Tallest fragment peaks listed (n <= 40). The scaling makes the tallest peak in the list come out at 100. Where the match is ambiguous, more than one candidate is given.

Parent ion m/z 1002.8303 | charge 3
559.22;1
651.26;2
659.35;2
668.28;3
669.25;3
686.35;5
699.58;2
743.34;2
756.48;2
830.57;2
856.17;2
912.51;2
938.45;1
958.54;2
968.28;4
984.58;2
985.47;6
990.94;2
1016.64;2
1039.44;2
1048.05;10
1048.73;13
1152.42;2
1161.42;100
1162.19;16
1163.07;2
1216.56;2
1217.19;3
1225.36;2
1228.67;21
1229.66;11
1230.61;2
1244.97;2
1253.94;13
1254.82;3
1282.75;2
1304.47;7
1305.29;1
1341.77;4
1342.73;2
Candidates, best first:
#1 VNDATGQPEPGTEVDVDARPSDAINLAVR | probable, 90%
Mods: none
Formula: C125H204N38O48
Calculated mass: 3005.4690 Da
Mass error: +0.0 ppm
Backbone bonds with an ion: 6 of 28
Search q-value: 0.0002
Precursor neutral mass: 3005.469 Da
Peak labels:
- 668.28: b7-H2O
- 669.25: b7-NH3
- 686.35: b7
- 756.48: y7
- 912.51: b9
- 1048.05: y20 2+
- 1161.42: y22 2+ or b23 2+
- 1253.94: y24 2+
- 1282.75: y12
- 1304.47: y25 2+

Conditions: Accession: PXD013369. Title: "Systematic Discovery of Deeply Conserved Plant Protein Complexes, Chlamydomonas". The sample under study is from Chlamydomonas reinhardtii. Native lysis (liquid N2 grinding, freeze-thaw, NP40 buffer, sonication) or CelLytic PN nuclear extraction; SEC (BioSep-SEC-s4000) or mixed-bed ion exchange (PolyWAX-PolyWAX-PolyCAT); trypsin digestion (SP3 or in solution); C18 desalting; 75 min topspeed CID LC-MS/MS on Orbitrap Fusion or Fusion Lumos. Sample details: run type: fraction series; material: whole cells; fraction: 50. Enzymatic digestion was performed using trypsin. For these spectra the fragmentation method was CID. Fragment m/z values are accurate only to about 0.5.